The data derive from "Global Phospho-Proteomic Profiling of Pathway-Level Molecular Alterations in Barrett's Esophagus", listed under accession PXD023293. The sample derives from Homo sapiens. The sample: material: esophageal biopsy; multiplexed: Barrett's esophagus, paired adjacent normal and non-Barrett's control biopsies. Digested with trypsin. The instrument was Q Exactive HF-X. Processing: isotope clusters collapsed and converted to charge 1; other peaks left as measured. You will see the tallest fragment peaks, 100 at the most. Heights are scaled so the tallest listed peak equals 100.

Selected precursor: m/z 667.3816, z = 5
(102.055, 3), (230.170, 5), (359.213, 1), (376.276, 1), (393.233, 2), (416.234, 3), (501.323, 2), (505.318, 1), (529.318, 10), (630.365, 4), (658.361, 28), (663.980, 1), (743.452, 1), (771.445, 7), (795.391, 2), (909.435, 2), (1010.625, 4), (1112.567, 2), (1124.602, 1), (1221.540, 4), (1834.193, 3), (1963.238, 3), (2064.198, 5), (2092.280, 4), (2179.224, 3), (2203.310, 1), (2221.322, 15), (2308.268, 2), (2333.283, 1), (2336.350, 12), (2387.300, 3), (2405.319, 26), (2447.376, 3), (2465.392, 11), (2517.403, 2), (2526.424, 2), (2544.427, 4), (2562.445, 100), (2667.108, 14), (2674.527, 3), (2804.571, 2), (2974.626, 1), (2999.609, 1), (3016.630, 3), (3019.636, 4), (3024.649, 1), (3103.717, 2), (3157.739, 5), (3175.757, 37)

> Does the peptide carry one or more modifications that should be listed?
Yes. The peptide carries the following: a TMT 6/10/11-plex tag on the N-terminus, a TMT 6/10/11-plex tag on K12, a TMT 6/10/11-plex tag on K13, a TMT 6/10/11-plex tag on K14 and a TMT 6/10/11-plex tag on K18.

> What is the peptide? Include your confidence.
(+229.16)-EGLELPEDEEEK(+229.16)K(+229.16)K(+229.16)QEEK(+229.16)
Certainty: near certain, 99%

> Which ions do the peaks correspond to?
* 376.28 = y1+
* 505.32 = y2+
* 1834.19 = y7+
* 1963.24 = y8+
* 2092.28 = y9+
* 2221.32 = y10+
* 2336.35 = y11+
* 2465.39 = y12+
* 2562.45 = y13+
* 2804.57 = y15+
* 359.21 = b1+
* 416.23 = b2+
* 529.32 = b3+
* 658.36 = b4+
* 771.45 = b5+
* 1112.57 = b8+
* 2203.31 = y10-H2O+
* 2447.38 = y12-H2O+
* 2544.43 = y13-H2O+
* 501.32 = a3+
* 630.37 = a4+
* 743.45 = a5+
* 663.98 = precursor-NH3^5
* 102.06 = Imm-E
* 230.17 = tag ion

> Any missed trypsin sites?
Missed sites: 3, after K12, K13 and K14.

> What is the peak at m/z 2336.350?
Ion: y11+. m/z: 2336.350. Corresponds to the last 11 residues (DEEEKKKQEEK), charge 1+.

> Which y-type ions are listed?
y1, y2, y7, y8, y9, y10, y11, y12, y13 and y15.

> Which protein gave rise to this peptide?
Putative heat shock protein HSP 90-alpha A5 (HSP90AA5P, Q58FG0), residues 232 to 249 (shared; other genes: 1).